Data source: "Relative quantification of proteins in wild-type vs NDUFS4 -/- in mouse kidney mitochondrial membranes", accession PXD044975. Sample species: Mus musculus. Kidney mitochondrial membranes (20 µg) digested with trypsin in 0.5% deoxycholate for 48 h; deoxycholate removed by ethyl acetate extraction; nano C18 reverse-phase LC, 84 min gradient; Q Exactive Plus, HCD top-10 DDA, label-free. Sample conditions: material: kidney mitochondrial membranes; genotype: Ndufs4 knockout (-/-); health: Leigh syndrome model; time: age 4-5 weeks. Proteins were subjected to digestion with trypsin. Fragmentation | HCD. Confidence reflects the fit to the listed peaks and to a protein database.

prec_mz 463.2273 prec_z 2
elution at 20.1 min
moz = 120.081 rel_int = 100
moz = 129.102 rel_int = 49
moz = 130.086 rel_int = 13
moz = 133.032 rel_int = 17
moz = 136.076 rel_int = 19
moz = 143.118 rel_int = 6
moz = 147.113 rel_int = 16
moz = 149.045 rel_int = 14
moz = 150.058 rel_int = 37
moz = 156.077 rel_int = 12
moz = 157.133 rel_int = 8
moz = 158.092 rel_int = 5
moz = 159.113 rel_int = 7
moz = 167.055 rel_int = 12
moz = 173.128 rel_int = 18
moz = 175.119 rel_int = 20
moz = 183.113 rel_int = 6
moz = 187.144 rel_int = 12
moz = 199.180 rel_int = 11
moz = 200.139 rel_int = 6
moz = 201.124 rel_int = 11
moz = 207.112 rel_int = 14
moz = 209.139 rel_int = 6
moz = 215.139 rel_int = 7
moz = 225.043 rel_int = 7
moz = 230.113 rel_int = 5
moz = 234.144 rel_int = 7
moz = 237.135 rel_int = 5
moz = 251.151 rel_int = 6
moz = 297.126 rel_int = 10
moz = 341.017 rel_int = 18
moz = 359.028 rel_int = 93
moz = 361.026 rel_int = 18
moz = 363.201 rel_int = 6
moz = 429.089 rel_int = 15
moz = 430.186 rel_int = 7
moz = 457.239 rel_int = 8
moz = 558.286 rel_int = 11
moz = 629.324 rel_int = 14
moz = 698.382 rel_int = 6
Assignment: KATQEAFM (0.98)
Elemental formula: C40H64N10O13S; Mass error: +2.7 ppm; Share of listed intensity explained: 28%; Protein match: Fructose-bisphosphate aldolase B (Aldob, Q91Y97); Residues: 322-329; Protein's organism: Mus musculus; Precursor neutral mass: 924.440 Da; Peptide ends: one end was not made by the enzyme; Stretches of unproven order: K1-A2, T3-E5
Interpreted peaks:
120.081 → imm F
150.058 → y1
183.113 → b2-NH3
200.139 → b2
297.126 → y2
558.286 → b5
629.324 → b6